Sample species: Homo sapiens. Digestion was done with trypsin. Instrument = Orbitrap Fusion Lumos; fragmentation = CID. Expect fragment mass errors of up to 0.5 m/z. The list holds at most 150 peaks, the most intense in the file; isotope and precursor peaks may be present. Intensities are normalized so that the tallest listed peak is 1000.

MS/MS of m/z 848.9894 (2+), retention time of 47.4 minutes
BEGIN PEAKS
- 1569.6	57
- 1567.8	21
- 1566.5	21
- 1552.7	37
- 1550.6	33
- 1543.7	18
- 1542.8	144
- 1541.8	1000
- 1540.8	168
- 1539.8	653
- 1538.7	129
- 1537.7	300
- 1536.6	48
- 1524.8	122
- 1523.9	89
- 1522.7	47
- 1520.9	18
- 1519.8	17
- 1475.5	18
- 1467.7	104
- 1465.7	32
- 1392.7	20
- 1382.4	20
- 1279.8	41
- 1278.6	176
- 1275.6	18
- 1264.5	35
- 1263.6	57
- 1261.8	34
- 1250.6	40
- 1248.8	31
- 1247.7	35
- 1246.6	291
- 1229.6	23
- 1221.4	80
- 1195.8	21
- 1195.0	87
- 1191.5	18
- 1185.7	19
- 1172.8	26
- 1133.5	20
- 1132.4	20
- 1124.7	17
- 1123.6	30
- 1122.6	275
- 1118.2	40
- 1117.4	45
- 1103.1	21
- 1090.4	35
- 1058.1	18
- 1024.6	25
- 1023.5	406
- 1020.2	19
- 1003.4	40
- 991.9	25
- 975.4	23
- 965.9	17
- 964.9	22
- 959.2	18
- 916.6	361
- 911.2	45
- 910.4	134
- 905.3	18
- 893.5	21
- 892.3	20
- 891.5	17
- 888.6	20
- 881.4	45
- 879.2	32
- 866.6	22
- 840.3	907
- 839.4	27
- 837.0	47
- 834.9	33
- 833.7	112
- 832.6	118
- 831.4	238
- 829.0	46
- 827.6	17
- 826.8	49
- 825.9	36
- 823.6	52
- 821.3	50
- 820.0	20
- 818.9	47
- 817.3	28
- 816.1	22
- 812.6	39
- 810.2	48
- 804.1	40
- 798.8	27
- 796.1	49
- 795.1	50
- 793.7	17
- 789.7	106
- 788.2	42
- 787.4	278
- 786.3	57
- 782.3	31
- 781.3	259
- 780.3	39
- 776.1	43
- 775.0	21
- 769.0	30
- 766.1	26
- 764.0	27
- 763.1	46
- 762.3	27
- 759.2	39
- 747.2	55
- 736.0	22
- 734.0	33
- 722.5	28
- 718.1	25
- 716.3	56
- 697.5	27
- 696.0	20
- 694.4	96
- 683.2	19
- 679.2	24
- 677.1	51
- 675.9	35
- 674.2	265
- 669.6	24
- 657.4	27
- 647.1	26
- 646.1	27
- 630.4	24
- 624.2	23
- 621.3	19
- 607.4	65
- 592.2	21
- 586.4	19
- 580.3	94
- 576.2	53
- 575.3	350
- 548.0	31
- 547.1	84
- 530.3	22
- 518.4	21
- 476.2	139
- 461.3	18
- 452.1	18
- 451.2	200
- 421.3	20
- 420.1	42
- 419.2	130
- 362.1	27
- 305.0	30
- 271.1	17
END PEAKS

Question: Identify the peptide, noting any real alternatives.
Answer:
1. (+304.21)-NGVVLESNEK(+304.21) 99%

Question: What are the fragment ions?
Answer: 419.2 (b_1), 420.1 (b_1 iso1), 451.2 (y_1), 452.1 (y_1 iso1), 476.2 (b_2), 547.1 (a_3), 575.3 (b_3), 576.2 (b_3 iso1), 580.3 (y_2), 657.4 (b_4-NH3), 674.2 (b_4), 694.4 (y_3), 781.3 (y_4), 782.3 (y_4 iso1), 787.4 (b_5), 840.3 (prec-H2O^2+), 910.4 (y_5), 911.2 (y_5 iso1), 916.6 (b_6), 1003.4 (b_7), 1023.5 (y_6), 1024.6 (y_6 iso1), 1117.4 (b_8), 1122.6 (y_7), 1123.6 (y_7 iso1), 1229.6 (b_9-NH3), 1246.6 (b_9), 1247.7 (b_9 iso1), 1278.6 (y_9)

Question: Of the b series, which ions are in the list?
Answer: b1, b2, b3, b4, b5, b6, b7, b8 and b9.

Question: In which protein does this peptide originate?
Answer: Titin (TTN, Q8WZ42), residues 2743 to 2752.

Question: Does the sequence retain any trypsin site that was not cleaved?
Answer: Missed cleavages: none.

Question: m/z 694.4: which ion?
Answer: The annotation at m/z 694.4 is y_3, which stands for the last 3 residues (NEK), charge 1+.